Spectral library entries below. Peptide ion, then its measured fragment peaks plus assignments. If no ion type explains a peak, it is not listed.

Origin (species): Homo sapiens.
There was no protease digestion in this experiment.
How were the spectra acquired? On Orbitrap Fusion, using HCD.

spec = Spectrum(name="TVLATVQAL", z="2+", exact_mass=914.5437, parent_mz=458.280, ms2=[(173.128, 999, "a2+"), (86.096, 932, "imm(L/I)"), (132.102, 852, "y1+"), (201.123, 662, "b2+"), (203.139, 616, "y2+"), (101.071, 325, "imm(Q)"), (84.044, 290, "imm(Q-NH3)"), (784.455, 229, "b8+"), (713.419, 221, "b7+"), (567.350, 213, "b6-H2O+"), (468.282, 206, "b5-H2O+"), (715.434, 176, "y7+"), (766.445, 175, "b8-H2O+"), (314.208, 165, "b3+"), (268.166, 148, "internal LAT-H2O"), (367.234, 125, "b4-H2O+"), (695.408, 125, "b7-H2O+"), (385.245, 120, "b4+"), (331.198, 118, "y3+"), (486.292, 111, "b5+"), (585.360, 108, "b6+"), (313.187, 106, "y3-H2O+"), (185.128, 92, "y2-H2O+"), (584.341, 88, "y6-H2O+"), (286.176, 80, "internal LAT"), (183.113, 76, "b2-H2O+"), (228.134, 74, "internal VQ")])
Probability: 0.99

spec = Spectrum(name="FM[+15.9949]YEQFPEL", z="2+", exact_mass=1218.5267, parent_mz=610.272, ms2=[(358.197, 999, "y3+"), (862.342, 726, "b6+"), (120.080, 477, "imm(F)"), (132.102, 284, "y1+"), (86.096, 253, "imm(L/I)"), (243.134, 219, "y2-H2O+"), (715.275, 204, "b5+"), (295.110, 197, "b2+"), (505.266, 186, "y4+"), (136.075, 184, "imm(Y)"), (798.342, 130, "b6-CH4SO+"), (340.186, 117, "y3-H2O+"), (231.111, 110, "b2-CH4SO+"), (959.397, 98, "b7+")])
Probability: 0.99